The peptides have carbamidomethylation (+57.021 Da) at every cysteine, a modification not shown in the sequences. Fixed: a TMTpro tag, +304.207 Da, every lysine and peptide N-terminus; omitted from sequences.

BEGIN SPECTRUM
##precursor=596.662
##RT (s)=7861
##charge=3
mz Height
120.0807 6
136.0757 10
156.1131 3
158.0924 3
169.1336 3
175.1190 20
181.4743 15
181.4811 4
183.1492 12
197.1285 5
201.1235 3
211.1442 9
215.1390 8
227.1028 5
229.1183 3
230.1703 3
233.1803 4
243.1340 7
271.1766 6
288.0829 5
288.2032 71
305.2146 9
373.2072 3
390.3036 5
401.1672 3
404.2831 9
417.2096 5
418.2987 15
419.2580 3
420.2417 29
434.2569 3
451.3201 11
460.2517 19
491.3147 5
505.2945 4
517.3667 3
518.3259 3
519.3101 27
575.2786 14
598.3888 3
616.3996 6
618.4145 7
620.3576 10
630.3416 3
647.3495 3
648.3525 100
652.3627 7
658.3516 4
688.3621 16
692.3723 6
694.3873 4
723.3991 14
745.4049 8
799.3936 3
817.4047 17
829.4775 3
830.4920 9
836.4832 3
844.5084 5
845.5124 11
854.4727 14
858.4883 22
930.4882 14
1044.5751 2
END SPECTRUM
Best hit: DVEPLLEIDGDIR
Reliability: 99%
Monoisotopic mass: 1786.9637 Da
Explained intensity: 69%
Cleavages seen: 11 of 12
Neutral mass: 1786.964 Da
Residues whose order the peaks leave open: G10-D11
Peak assignments: y1-NH3 at 158.0924, y1 at 175.1190, internal PL-CO at 183.1492, internal VE-CO at 201.1235, internal PL at 211.1442, internal LE-CO at 215.1390, internal EP at 227.1028, internal VE at 229.1183, internal LE at 243.1340, y2-NH3 at 271.1766, internal DGD at 288.0829, y2 at 288.2032, cleaved tag at 305.2146, internal IDGD at 401.1672, b1 at 420.2417, y4 at 460.2517, a2 at 491.3147, b2 at 519.3101, y5 at 575.2786, a3 at 620.3576, b3-H2O at 630.3416, b3 at 648.3525, y6 at 688.3621, b4 at 745.4049, y7-H2O at 799.3936, y7 at 817.4047, a5 at 830.4920, b5 at 858.4883, y8 at 930.4882

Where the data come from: Organisms in this study: Homo sapiens and Mus musculus. Recorded for this sample: run type: fraction series; material: hippocampus; tmt channels: wild type and Crbn knockout mice (4 each); fraction: 10. Enzymatic digestion was performed using trypsin. Acquisition details: instrument Orbitrap Eclipse, fragmentation HCD.